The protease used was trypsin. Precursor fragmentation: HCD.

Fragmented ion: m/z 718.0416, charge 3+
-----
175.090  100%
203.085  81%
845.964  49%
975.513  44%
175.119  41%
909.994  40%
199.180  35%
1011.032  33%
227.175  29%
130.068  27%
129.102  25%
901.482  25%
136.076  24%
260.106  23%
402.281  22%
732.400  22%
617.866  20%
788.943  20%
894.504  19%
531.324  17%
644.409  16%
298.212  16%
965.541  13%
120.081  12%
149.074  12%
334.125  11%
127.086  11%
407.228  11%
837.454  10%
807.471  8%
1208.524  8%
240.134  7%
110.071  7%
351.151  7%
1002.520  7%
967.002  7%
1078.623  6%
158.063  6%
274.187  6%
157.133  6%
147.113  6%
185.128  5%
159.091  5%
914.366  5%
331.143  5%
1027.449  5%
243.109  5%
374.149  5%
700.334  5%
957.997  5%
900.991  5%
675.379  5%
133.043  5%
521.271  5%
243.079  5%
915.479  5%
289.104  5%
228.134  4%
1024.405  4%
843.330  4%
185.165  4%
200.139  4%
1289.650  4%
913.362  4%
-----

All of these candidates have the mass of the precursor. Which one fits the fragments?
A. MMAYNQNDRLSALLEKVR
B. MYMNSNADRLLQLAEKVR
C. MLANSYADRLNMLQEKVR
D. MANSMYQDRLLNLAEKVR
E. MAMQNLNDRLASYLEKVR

E. The b and y ion matches total 8 for A, 5 for B, 5 for C, 7 for D and 19 for E.

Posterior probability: 0.99
Peak labels:
Y immonium 136.076
LA-28 internal 157.133
a2 175.090
y1 175.119
LA internal 185.128
NL-28 internal 200.139
b2 203.085
NL internal 228.134
QN internal 243.109
MQ internal 260.106
y2 274.187
AMQ internal 331.143
b3 334.125
MQN internal 374.149
y3 402.281
y4 531.324
y10(2+) 617.866
y5 644.409
y11(2+) 675.379
y12(2+) 732.400
y13(2+) 788.943
y6 807.471
y14-17(2+) 837.454
y14(2+) 845.964
y7 894.504
y15-18(2+) 900.991
y15-17(2+) 901.482
y15(2+) 909.994
y8 965.541
y16-17(2+) 967.002
y16(2+) 975.513
y17-17(2+) 1002.520
y17(2+) 1011.032
y9 1078.623